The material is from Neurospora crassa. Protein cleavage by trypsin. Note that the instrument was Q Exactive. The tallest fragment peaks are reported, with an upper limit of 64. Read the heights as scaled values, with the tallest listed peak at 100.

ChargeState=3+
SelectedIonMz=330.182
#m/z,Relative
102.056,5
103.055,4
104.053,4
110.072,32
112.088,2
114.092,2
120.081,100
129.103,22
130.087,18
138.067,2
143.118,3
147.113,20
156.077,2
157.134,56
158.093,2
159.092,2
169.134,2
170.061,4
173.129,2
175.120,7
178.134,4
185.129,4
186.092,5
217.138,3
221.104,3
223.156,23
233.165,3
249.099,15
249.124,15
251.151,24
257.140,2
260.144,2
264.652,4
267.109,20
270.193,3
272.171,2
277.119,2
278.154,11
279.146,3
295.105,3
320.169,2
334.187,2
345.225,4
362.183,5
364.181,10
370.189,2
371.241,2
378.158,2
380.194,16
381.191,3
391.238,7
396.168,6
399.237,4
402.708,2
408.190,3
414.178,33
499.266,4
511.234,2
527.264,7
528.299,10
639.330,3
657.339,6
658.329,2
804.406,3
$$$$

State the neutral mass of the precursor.
Result 987.524 Da; calc: (m/z − 1.00728) × 3.

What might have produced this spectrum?
AIFEHIMK - high

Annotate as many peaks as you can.
102.056: E immonium | 104.053: M immonium | 110.072: H immonium | 120.081: F immonium | 129.103: y1-H2O | 130.087: y1-NH3 | 147.113: y1 | 157.134: a2 | 185.129: b2 | 223.156: int HI-CO | 249.099: int EH-H2O | 249.124: int FE-CO | 251.151: int HI | 260.144: y2-H2O | 264.652: y4(2+) | 267.109: int EH | 277.119: int FE | 278.154: y2 | 320.169: y5-H2O(2+) | 362.183: int EHI-H2O | 380.194: int EHI | 391.238: y3 | 396.168: int FEH-H2O | 402.708: y6(2+) | 414.178: int FEH | 511.234: int EHIM | 527.264: int IFEH | 528.299: y4 | 639.330: y5-H2O | 657.339: y5 | 804.406: y6

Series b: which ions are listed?
b2.